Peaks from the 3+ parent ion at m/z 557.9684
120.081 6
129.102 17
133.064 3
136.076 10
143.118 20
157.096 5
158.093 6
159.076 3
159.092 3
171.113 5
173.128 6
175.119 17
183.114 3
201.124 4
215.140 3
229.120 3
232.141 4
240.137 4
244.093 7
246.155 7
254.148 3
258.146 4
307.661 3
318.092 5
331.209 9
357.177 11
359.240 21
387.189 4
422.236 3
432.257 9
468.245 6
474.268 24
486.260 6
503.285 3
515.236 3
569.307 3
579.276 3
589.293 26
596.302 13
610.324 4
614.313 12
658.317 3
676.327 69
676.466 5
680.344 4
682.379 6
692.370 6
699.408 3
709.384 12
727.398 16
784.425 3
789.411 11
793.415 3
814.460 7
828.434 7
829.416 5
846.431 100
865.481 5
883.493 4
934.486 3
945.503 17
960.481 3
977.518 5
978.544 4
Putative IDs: {"VGTLDQLVGLSDDLAR": 0.99}
Elemental formula: C71H122N20O26; Share of listed intensity explained: 81%; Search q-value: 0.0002
Ions assigned:
120.081 6 n/a
129.102 17 a2
133.064 3 n/a
136.076 10 n/a
143.118 20 int GL-CO
157.096 5 b2
158.093 6 y1-NH3
159.076 3 int GT
159.092 3 n/a
171.113 5 int GL
173.128 6 int LS-CO
175.119 17 y1
183.114 3 int LS-H2O
201.124 4 int LS
215.140 3 int TL
229.120 3 int LD
232.141 4 n/a
240.137 4 b3-H2O
244.093 7 int DQ
246.155 7 y2
254.148 3 n/a
258.146 4 b3
307.661 3 n/a
318.092 5 int SDD
331.209 9 n/a
357.177 11 int LDQ
359.240 21 y3
387.189 4 int GTLD
422.236 3 n/a
432.257 9 n/a
468.245 6 b5-H2O
474.268 24 y4
486.260 6 b5
503.285 3 n/a
515.236 3 n/a
569.307 3 n/a
579.276 3 n/a
589.293 26 y5
596.302 13 b6-H2O
610.324 4 n/a
614.313 12 b6
658.317 3 y6-H2O
676.327 69 y6
676.466 5 n/a
680.344 4 n/a
682.379 6 n/a
692.370 6 n/a
699.408 3 a7
709.384 12 b7-H2O
727.398 16 b7
784.425 3 n/a
789.411 11 y7
793.415 3 n/a
814.460 7 n/a
828.434 7 y8-H2O
829.416 5 y8-NH3
846.431 100 y8
865.481 5 b9-H2O
883.493 4 b9
934.486 3 n/a
945.503 17 y9
960.481 3 n/a
977.518 5 n/a
978.544 4 n/a

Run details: Digestion of the proteins employed trypsin. The data come from Q Exactive HF.